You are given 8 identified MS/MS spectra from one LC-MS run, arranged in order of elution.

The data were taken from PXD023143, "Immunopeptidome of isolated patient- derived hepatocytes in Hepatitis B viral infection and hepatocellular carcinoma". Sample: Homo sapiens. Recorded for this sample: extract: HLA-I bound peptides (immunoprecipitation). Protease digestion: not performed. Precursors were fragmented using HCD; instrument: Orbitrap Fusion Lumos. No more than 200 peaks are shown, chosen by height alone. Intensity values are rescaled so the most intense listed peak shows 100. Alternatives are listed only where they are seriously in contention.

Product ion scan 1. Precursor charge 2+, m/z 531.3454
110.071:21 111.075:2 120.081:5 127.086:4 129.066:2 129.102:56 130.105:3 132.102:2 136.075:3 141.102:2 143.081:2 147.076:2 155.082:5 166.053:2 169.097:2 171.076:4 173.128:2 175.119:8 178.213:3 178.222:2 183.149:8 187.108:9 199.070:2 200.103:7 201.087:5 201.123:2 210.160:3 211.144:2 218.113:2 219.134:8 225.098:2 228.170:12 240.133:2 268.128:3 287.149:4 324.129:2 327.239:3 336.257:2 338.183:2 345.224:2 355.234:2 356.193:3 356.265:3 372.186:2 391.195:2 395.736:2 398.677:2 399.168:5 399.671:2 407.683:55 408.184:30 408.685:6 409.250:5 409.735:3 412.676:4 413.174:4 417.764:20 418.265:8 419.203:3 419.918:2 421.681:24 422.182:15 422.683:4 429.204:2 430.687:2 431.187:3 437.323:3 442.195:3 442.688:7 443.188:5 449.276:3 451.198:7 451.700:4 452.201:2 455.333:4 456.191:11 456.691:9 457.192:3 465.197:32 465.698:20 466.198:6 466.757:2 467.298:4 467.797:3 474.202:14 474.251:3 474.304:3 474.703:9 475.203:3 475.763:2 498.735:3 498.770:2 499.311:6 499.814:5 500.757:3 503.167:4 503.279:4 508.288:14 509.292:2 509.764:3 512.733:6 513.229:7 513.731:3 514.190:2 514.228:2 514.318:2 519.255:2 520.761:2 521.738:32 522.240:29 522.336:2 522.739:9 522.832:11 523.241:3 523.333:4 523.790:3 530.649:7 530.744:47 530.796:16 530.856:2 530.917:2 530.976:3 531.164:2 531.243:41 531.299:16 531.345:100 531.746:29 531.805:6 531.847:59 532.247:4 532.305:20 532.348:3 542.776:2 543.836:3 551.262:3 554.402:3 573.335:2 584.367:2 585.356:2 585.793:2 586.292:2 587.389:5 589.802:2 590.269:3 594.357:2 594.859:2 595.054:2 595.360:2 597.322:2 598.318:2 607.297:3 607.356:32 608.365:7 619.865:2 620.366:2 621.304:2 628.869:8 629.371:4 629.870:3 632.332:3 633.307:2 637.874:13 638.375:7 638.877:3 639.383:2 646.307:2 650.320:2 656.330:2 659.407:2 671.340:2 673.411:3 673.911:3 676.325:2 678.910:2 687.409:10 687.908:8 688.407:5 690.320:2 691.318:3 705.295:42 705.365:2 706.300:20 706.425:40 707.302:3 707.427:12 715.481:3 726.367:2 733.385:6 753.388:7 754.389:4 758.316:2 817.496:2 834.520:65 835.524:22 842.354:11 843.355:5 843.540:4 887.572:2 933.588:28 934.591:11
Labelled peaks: 175.119 -> y1 | 345.224 -> y3 | 508.288 -> y4 | 607.356 -> y5 | 706.425 -> y6 | 834.520 -> y7 | 417.764 -> y7^2 | 933.588 -> y8 | 467.298 -> y8^2 | 228.170 -> b2 | 356.265 -> b3 | 455.333 -> b4 | 554.402 -> b5 | 887.572 -> b8 | 817.496 -> y7-17 | 409.250 -> y7-17^2 | 210.160 -> b2-18 | 211.144 -> b2-17 | 437.323 -> b4-18 | 522.336 -> parent-18^2 | 522.832 -> parent-17^2 | 531.345 -> parent^2 | 327.239 -> internal VKV | 136.075 -> imm(Y) | 418.265 -> y7^2 iso1 | 467.797 -> y8^2 iso1 | 509.292 -> y4 iso1 | 523.333 -> parent-17^2 iso1 | 531.847 -> parent^2 iso1 | 532.348 -> parent^2 iso2 | 707.427 -> y6 iso1 | 835.524 -> y7 iso1 | 934.591 -> y8 iso1
Sequence: KVKVVYVAR (0.99)
Likely co-fragmented peptide: FRDGNDHSL, charge 2, m/z 530.74; its peaks: 132.102 -> y1 | 219.134 -> y2 | 356.193 -> y3 | 419.203 -> b3 | 590.269 -> b5 | 705.295 -> b6 | 842.354 -> b7

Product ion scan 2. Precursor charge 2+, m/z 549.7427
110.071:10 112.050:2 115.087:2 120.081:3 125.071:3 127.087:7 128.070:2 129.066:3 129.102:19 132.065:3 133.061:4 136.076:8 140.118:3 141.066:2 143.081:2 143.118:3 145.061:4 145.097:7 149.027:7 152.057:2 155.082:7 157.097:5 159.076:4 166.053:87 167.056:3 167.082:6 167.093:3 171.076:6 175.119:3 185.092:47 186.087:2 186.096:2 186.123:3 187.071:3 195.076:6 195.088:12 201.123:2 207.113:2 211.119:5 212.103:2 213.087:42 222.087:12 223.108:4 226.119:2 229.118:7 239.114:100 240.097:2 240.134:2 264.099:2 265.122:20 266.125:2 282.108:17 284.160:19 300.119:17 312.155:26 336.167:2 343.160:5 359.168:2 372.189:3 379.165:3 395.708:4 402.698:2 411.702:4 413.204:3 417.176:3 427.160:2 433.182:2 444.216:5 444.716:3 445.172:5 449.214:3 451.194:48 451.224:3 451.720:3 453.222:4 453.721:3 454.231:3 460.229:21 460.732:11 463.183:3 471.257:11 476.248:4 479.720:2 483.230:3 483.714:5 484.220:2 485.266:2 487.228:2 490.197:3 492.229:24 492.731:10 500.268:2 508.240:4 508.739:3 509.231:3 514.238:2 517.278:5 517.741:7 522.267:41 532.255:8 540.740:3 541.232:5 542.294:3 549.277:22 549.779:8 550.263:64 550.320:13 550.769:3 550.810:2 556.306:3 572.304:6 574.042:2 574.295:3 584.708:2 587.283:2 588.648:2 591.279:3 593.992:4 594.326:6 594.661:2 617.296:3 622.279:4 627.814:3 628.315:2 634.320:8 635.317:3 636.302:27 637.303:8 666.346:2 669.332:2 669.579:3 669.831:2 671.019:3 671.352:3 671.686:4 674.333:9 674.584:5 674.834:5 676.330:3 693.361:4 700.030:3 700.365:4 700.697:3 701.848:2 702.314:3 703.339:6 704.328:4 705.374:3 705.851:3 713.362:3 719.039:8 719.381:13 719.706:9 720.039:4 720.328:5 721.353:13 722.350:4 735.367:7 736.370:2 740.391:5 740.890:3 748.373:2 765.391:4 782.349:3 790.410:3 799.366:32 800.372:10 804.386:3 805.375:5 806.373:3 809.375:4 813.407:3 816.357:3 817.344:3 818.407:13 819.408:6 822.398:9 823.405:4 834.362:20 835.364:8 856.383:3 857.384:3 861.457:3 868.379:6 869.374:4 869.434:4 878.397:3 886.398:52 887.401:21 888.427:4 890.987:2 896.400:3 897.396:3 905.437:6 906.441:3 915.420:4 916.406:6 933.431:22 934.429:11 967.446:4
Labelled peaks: 166.053 -> y1 | 265.122 -> y2 | 379.165 -> y3 | 636.302 -> y5 | 799.366 -> y6 | 886.398 -> y7 | 492.229 -> y8^2 | 213.087 -> b2 | 300.119 -> b3 | 463.183 -> b4 | 591.279 -> b5 | 834.362 -> b7 | 933.431 -> b8 | 201.123 -> y2-64 | 490.197 -> y4-18 | 572.304 -> y5-64 | 735.367 -> y6-64 | 822.398 -> y7-64 | 868.379 -> y7-18 | 460.229 -> y8-64^2 | 483.714 -> y8-17^2 | 195.076 -> b2-18 | 282.108 -> b3-18 | 445.172 -> b4-18 | 702.314 -> b6-18 | 816.357 -> b7-18 | 817.344 -> b7-17 | 915.420 -> b8-18 | 916.406 -> b8-17 | 185.092 -> a2 | 806.373 -> a7 | 905.437 -> a8 | 517.741 -> parent-64^2 | 540.740 -> parent-18^2 | 541.232 -> parent-17^2 | 343.160 -> internal ENV | 372.189 -> internal KEN | 471.257 -> internal KENV | 476.248 -> internal PSYK | 508.240 -> internal SYKE | 136.076 -> imm(Y) | 167.056 -> y1 iso1 | 186.096 -> a2 iso1 | 266.125 -> y2 iso1 | 460.732 -> y8-64^2 iso1 | 484.220 -> y8-17^2 iso1 | 492.731 -> y8^2 iso1 | 637.303 -> y5 iso1 | 736.370 -> y6-64 iso1 | 800.372 -> y6 iso1 | 823.405 -> y7-64 iso1 | 835.364 -> b7 iso1 | 887.401 -> y7 iso1 | 906.441 -> a8 iso1 | 934.429 -> b8 iso1
Sequence: DPSYKENVM[Oxidation] (0.99)

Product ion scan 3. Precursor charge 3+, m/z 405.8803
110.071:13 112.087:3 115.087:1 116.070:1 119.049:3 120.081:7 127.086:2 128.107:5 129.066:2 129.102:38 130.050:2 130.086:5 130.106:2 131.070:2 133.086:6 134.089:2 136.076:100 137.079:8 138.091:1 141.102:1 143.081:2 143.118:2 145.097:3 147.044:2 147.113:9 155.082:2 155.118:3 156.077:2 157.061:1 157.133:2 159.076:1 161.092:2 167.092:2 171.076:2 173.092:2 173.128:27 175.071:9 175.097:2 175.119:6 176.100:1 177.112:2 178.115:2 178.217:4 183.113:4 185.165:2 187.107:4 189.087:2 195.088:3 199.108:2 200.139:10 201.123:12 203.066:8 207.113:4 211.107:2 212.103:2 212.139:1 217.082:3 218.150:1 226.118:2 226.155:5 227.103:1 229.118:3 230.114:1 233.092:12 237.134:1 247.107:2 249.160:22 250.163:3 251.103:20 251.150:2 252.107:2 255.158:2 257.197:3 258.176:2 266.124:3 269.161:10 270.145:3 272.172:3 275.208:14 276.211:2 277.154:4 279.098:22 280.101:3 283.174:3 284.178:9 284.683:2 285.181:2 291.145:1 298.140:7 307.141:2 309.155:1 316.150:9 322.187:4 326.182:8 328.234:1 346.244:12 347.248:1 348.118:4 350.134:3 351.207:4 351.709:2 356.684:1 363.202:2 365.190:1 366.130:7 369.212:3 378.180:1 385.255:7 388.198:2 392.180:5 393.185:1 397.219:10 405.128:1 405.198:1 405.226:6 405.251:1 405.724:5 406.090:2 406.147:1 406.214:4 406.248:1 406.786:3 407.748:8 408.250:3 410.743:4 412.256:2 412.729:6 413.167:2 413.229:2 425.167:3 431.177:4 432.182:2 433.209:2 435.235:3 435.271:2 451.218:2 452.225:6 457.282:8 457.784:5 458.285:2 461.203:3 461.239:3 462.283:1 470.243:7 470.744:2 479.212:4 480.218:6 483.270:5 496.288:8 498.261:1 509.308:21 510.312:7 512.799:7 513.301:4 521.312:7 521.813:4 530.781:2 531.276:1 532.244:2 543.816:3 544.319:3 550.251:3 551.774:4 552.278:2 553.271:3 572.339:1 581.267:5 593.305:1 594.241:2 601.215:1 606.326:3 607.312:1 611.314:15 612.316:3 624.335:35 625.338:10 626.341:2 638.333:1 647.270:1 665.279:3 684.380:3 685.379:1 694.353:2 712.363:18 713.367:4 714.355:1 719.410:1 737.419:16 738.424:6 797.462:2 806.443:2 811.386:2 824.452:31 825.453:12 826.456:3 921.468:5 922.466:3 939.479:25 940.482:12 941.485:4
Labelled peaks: 147.113 -> y1 | 275.208 -> y2 | 346.244 -> y3 | 509.308 -> y4 | 255.158 -> y4^2 | 624.335 -> y5 | 737.419 -> y6 | 369.212 -> y6^2 | 824.452 -> y7 | 412.729 -> y7^2 | 939.479 -> y8 | 470.243 -> y8^2 | 551.774 -> y9^2 | 277.154 -> b2 | 392.180 -> b3 | 479.212 -> b4 | 129.102 -> y1-18 | 130.086 -> y1-17 | 257.197 -> y2-18 | 328.234 -> y3-18 | 606.326 -> y5-18 | 607.312 -> y5-17 | 719.410 -> y6-18 | 806.443 -> y7-18 | 921.468 -> y8-18 | 461.239 -> y8-18^2 | 461.203 -> b4-18 | 249.160 -> a2 | 451.218 -> a4 | 173.128 -> internal SL-28 | 175.071 -> internal DS-28 | 183.113 -> internal SL-18 | 200.139 -> internal AK | 201.123 -> internal SL | 203.066 -> internal DS | 229.118 -> internal LD | 251.103 -> internal YD-28 | 279.098 -> internal YD | 298.140 -> internal DSL-18 | 316.150 -> internal DSL | 348.118 -> internal YDS-18 | 350.134 -> internal DYA | 363.202 -> internal YAK | 366.130 -> internal YDS | 431.177 -> internal DSLD | 136.076 -> imm(Y) | 130.106 -> y1-18 iso1 | 137.079 -> imm(Y) iso1 | 250.163 -> a2 iso1 | 252.107 -> internal YD-28 iso1 | 276.211 -> y2 iso1 | 280.101 -> internal YD iso1 | 347.248 -> y3 iso1 | 393.185 -> b3 iso1 | 413.229 -> y7^2 iso1 | 432.182 -> internal DSLD iso1 | 470.744 -> y8^2 iso1 | 510.312 -> y4 iso1 | 552.278 -> y9^2 iso1 | 625.338 -> y5 iso1 | 626.341 -> y5 iso2 | 738.424 -> y6 iso1 | 825.453 -> y7 iso1 | 826.456 -> y7 iso2 | 922.466 -> y8-18 iso1 | 940.482 -> y8 iso1 | 941.485 -> y8 iso2
Sequence: IYDSLDYAKK (0.99)

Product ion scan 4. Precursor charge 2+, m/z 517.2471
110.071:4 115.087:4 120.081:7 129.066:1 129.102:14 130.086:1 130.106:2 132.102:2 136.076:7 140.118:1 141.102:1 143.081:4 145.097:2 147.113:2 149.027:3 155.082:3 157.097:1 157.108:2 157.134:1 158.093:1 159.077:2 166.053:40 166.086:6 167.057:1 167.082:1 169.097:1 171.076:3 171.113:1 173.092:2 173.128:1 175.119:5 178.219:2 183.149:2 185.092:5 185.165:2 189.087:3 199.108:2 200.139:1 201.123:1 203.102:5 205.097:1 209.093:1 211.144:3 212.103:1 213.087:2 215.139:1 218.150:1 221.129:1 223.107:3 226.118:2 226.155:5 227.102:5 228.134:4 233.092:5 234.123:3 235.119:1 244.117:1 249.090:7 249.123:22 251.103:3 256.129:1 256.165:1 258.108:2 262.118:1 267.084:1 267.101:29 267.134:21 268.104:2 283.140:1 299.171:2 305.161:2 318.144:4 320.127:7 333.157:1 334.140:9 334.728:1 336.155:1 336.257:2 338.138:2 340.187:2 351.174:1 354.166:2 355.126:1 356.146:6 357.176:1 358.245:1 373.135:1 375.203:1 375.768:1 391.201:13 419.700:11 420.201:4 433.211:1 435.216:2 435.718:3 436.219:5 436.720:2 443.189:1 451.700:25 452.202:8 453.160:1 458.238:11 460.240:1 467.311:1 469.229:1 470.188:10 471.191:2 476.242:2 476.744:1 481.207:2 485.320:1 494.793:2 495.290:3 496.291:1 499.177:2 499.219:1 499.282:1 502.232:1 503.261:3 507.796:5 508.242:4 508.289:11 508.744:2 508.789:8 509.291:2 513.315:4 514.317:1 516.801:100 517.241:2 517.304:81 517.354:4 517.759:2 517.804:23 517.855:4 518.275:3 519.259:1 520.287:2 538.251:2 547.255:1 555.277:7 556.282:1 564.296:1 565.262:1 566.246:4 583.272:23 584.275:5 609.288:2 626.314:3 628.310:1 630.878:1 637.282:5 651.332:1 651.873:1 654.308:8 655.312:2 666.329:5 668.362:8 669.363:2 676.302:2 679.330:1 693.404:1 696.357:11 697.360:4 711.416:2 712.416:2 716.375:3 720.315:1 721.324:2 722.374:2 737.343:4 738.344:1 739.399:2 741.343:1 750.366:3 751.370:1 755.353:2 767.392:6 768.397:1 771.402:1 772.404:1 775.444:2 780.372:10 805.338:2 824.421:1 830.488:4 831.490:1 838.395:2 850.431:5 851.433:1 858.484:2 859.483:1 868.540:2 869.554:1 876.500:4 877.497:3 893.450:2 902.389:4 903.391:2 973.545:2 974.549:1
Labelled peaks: 166.053 -> y1 | 267.101 -> y2 | 338.138 -> y3 | 565.262 -> y5 | 211.144 -> b2 | 340.187 -> b3 | 469.229 -> b4 | 583.272 -> b5 | 696.357 -> b6 | 767.392 -> b7 | 203.102 -> y2-64 | 249.090 -> y2-18 | 320.127 -> y3-18 | 433.211 -> y4-18 | 547.255 -> y5-18 | 676.302 -> y6-18 | 805.338 -> y7-18 | 902.389 -> y8-18 | 566.246 -> b5-17 | 679.330 -> b6-17 | 750.366 -> b7-17 | 850.431 -> b8-18 | 183.149 -> a2 | 555.277 -> a5 | 668.362 -> a6 | 739.399 -> a7 | 508.242 -> parent-18^2 | 299.171 -> internal NIA | 355.126 -> internal EEN-18 | 356.146 -> internal PEE | 357.176 -> internal ENI | 373.135 -> internal EEN | 470.188 -> internal PEEN | 654.308 -> internal PEENIA | 167.057 -> y1 iso1 | 268.104 -> y2 iso1 | 471.191 -> internal PEEN iso1 | 508.744 -> parent-18^2 iso1 | 556.282 -> a5 iso1 | 584.275 -> b5 iso1 | 655.312 -> internal PEENIA iso1 | 669.363 -> a6 iso1 | 697.360 -> b6 iso1 | 751.370 -> b7-17 iso1 | 768.397 -> b7 iso1 | 851.433 -> b8-18 iso1 | 903.391 -> y8-18 iso1
Sequence: IPEENIATM[Oxidation] (0.99)
Likely co-fragmented peptide: RTAALPTFR, charge 2, m/z 516.80; its peaks: 175.119 -> y1 | 513.315 -> b5 | 520.287 -> y4 | 711.416 -> b7 | 775.444 -> y7 | 858.484 -> b8 | 876.500 -> y8

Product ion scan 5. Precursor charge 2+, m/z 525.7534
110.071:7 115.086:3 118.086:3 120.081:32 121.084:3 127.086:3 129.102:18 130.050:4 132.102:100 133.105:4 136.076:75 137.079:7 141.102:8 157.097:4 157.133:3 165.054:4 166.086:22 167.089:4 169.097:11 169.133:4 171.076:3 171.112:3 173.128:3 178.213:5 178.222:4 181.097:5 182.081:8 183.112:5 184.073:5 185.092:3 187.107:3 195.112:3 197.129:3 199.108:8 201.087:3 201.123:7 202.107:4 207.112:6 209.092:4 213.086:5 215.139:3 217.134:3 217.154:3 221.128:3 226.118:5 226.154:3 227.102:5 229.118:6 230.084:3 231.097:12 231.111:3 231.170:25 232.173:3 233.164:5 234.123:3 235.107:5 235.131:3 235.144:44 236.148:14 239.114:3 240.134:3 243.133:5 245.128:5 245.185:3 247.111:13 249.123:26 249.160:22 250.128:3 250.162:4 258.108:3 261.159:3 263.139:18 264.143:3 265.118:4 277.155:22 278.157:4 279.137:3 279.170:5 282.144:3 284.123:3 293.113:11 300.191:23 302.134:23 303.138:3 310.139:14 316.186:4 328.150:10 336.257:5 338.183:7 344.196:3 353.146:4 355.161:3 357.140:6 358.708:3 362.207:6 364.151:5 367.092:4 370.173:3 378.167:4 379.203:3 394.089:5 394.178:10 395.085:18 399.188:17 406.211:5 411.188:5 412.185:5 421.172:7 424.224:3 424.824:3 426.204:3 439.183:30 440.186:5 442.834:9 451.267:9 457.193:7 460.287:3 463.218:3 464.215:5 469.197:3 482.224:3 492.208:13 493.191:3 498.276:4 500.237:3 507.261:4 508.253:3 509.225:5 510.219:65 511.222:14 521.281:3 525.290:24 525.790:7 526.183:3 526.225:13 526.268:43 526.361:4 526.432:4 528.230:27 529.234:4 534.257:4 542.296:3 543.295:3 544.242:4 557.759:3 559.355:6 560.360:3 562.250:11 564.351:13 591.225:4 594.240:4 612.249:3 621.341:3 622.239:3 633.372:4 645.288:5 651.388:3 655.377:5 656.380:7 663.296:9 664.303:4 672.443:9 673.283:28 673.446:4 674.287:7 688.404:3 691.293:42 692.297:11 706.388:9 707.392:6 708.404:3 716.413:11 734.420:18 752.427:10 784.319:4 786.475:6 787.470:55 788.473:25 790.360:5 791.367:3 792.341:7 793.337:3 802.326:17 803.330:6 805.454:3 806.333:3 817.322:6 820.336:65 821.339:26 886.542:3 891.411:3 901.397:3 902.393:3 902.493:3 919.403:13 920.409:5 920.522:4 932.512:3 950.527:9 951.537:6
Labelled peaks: 132.102 -> y1 | 231.170 -> y2 | 227.102 -> b2 | 328.150 -> b3 | 457.193 -> b4 | 528.230 -> b5 | 691.293 -> b6 | 820.336 -> b7 | 919.403 -> b8 | 209.092 -> b2-18 | 310.139 -> b3-18 | 439.183 -> b4-18 | 510.219 -> b5-18 | 673.283 -> b6-18 | 802.326 -> b7-18 | 901.397 -> b8-18 | 199.108 -> a2 | 500.237 -> a5 | 663.296 -> a6 | 792.341 -> a7 | 891.411 -> a8 | 201.087 -> internal EA | 201.123 -> internal EV-28 | 207.112 -> internal AY-28 | 213.086 -> internal TE-18 | 229.118 -> internal EV | 231.097 -> internal TE | 235.107 -> internal AY | 265.118 -> internal YE-28 | 284.123 -> internal TEA-18 | 293.113 -> internal YE | 302.134 -> internal TEA | 364.151 -> internal EAY | 399.188 -> internal PTEA | 463.218 -> internal AYEV | 493.191 -> internal EAYE | 562.250 -> internal PTEAY | 136.076 -> imm(Y) | 133.105 -> y1 iso1 | 137.079 -> imm(Y) iso1 | 232.173 -> y2 iso1 | 303.138 -> internal TEA iso1 | 440.186 -> b4-18 iso1 | 511.222 -> b5-18 iso1 | 529.234 -> b5 iso1 | 664.303 -> a6 iso1 | 674.287 -> b6-18 iso1 | 692.297 -> b6 iso1 | 803.330 -> b7-18 iso1 | 821.339 -> b7 iso1 | 902.393 -> b8-18 iso1 | 920.409 -> b8 iso1
Sequence: EPTEAYEVL (0.99)

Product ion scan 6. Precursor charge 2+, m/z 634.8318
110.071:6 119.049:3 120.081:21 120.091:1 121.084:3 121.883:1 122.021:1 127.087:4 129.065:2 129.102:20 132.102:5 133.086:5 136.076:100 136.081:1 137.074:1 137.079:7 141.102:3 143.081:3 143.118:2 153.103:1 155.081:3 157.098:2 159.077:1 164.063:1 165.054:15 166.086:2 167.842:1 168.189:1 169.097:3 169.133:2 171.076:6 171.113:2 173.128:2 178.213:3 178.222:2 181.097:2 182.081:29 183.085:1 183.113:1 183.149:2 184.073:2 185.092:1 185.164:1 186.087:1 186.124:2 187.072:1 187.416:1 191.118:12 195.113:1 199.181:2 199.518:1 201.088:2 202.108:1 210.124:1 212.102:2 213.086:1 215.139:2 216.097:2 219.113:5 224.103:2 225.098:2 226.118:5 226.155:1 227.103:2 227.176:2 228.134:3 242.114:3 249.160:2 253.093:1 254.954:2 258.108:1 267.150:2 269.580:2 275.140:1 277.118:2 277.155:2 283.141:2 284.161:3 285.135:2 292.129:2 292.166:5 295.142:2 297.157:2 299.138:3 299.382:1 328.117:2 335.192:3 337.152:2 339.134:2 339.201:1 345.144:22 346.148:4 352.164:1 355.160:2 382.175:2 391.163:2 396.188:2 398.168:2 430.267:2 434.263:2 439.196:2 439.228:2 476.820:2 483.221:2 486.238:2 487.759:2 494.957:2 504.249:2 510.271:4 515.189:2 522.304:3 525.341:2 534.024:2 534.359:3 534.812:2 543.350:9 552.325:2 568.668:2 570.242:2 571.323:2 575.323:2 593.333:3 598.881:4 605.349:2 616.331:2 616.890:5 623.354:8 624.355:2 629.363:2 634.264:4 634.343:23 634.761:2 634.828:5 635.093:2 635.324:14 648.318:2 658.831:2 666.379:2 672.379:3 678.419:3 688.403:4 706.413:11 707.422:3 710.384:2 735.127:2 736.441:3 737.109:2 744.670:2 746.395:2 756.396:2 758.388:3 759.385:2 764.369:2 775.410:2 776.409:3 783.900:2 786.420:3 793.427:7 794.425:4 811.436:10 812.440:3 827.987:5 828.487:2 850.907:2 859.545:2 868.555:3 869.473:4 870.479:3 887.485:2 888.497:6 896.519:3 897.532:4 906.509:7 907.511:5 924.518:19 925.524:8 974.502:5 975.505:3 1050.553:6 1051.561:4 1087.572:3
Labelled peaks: 182.081 -> y1 | 345.144 -> y2 | 887.485 -> y7 | 1050.553 -> y8 | 219.113 -> b2 | 382.175 -> b3 | 510.271 -> b4 | 623.354 -> b5 | 710.384 -> b6 | 811.436 -> b7 | 924.518 -> b8 | 1087.572 -> b9 | 869.473 -> y7-18 | 605.349 -> b5-18 | 793.427 -> b7-18 | 906.509 -> b8-18 | 191.118 -> a2 | 896.519 -> a8 | 634.828 -> parent^2 | 215.139 -> internal TL | 249.160 -> internal LY-28 | 277.155 -> internal LY | 292.166 -> internal YK | 430.267 -> internal KIST | 120.081 -> imm(F) | 136.076 -> imm(Y) | 121.084 -> imm(F) iso1 | 137.079 -> imm(Y) iso1 | 183.085 -> y1 iso1 | 346.148 -> y2 iso1 | 624.355 -> b5 iso1 | 794.425 -> b7-18 iso1 | 812.440 -> b7 iso1 | 870.479 -> y7-18 iso1 | 907.511 -> b8-18 iso1 | 925.524 -> b8 iso1 | 1051.561 -> y8 iso1
Sequence: AFYKISTLYY (0.99)

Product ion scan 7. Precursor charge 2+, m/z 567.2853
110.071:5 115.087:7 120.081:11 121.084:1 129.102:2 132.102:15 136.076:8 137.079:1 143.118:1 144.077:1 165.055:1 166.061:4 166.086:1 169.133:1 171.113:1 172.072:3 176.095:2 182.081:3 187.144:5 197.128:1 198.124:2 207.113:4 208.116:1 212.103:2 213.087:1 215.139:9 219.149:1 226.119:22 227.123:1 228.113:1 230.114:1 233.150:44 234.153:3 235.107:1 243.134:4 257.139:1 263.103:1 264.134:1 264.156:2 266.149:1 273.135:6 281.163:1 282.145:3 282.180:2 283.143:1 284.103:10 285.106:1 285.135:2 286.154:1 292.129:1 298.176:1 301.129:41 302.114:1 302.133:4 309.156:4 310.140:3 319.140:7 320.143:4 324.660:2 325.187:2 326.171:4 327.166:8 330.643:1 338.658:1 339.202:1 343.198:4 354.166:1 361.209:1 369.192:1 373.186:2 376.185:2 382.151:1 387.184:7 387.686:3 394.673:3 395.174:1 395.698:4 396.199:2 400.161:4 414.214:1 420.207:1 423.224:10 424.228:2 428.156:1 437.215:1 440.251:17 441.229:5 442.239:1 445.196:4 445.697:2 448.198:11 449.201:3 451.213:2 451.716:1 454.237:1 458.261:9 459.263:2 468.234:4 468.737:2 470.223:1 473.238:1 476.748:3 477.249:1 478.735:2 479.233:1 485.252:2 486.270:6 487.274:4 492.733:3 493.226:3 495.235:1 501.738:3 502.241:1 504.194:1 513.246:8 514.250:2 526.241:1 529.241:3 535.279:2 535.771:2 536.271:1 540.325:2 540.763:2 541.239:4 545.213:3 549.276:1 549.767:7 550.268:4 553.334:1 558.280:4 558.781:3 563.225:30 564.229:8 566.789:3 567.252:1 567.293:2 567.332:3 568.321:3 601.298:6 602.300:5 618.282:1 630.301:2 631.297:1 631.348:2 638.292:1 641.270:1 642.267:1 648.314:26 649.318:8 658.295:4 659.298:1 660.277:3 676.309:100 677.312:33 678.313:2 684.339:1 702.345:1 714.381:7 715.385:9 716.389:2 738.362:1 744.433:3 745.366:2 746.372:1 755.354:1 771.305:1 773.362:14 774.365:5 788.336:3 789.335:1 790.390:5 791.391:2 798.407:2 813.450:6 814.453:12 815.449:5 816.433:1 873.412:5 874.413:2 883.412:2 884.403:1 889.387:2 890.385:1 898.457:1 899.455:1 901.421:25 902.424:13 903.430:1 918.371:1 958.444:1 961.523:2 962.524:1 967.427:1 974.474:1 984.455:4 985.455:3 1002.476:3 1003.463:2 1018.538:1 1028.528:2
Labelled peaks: 132.102 -> y1 | 233.150 -> y2 | 361.209 -> y3 | 458.261 -> y4 | 301.129 -> b2 | 448.198 -> b3 | 563.225 -> b4 | 676.309 -> b5 | 338.658 -> b5^2 | 773.362 -> b6 | 387.184 -> b6^2 | 901.421 -> b7 | 451.213 -> b7^2 | 1002.476 -> b8 | 501.738 -> b8^2 | 215.139 -> y2-18 | 343.198 -> y3-18 | 440.251 -> y4-18 | 553.334 -> y5-18 | 476.748 -> y8-18^2 | 545.213 -> b4-18 | 658.295 -> b5-18 | 755.354 -> b6-18 | 883.412 -> b7-18 | 984.455 -> b8-18 | 492.733 -> b8-18^2 | 493.226 -> b8-17^2 | 273.135 -> a2 | 420.207 -> a3 | 648.314 -> a5 | 745.366 -> a6 | 974.474 -> a8 | 558.280 -> parent-18^2 | 198.124 -> internal PQ-28 | 212.103 -> internal QT-18 | 226.119 -> internal PQ | 230.114 -> internal QT | 235.107 -> internal FD-28 | 257.139 -> internal HF-28 | 263.103 -> internal FD | 285.135 -> internal HF | 309.156 -> internal PQT-18 | 326.171 -> internal DLP | 327.166 -> internal PQT | 339.202 -> internal LPQ | 376.185 -> internal FDL | 400.161 -> internal HFD | 473.238 -> internal FDLP | 513.246 -> internal HFDL | 110.071 -> imm(H) | 120.081 -> imm(F) | 136.076 -> imm(Y) | 121.084 -> imm(F) iso1 | 137.079 -> imm(Y) iso1 | 227.123 -> internal PQ iso1 | 234.153 -> y2 iso1 | 302.133 -> b2 iso1 | 387.686 -> b6^2 iso1 | 449.201 -> b3 iso1 | 451.716 -> b7^2 iso1 | 459.263 -> y4 iso1 | 477.249 -> y8-18^2 iso1 | 502.241 -> b8^2 iso1 | 514.250 -> internal HFDL iso1 | 558.781 -> parent-18^2 iso1 | 564.229 -> b4 iso1 | 649.318 -> a5 iso1 | 659.298 -> b5-18 iso1 | 677.312 -> b5 iso1 | 678.313 -> b5 iso2 | 746.372 -> a6 iso1 | 774.365 -> b6 iso1 | 902.424 -> b7 iso1 | 903.430 -> b7 iso2 | 985.455 -> b8-18 iso1
Sequence: YHFDLPQTL (0.99)

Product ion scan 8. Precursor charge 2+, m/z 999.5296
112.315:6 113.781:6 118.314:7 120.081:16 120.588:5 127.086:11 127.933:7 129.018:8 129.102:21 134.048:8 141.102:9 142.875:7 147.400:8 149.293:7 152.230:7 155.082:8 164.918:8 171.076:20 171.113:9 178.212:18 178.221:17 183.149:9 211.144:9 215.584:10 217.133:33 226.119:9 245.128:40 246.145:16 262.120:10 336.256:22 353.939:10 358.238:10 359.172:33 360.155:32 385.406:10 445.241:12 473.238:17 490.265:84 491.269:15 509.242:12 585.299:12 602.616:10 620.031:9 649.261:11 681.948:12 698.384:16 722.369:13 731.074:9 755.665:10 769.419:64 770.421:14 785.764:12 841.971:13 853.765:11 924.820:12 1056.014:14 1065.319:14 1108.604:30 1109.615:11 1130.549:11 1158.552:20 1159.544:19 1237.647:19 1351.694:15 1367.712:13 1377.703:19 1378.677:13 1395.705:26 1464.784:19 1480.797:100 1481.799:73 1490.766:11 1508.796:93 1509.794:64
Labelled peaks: 246.145 -> y2 | 490.265 -> y4 | 585.299 -> b5 | 698.384 -> b6 | 769.419 -> b7 | 1108.604 -> b10 | 1237.647 -> b11 | 1395.705 -> b13 | 1508.796 -> b14 | 473.238 -> y4-17 | 1377.703 -> b13-18 | 1378.677 -> b13-17 | 1367.712 -> a13 | 1480.797 -> a14 | 359.172 -> internal PFN | 120.081 -> imm(F) | 491.269 -> y4 iso1 | 770.421 -> b7 iso1 | 1109.615 -> b10 iso1 | 1481.799 -> a14 iso1 | 1509.794 -> b14 iso1
Sequence: ADIERIAPLEEGTLPFNL (0.90)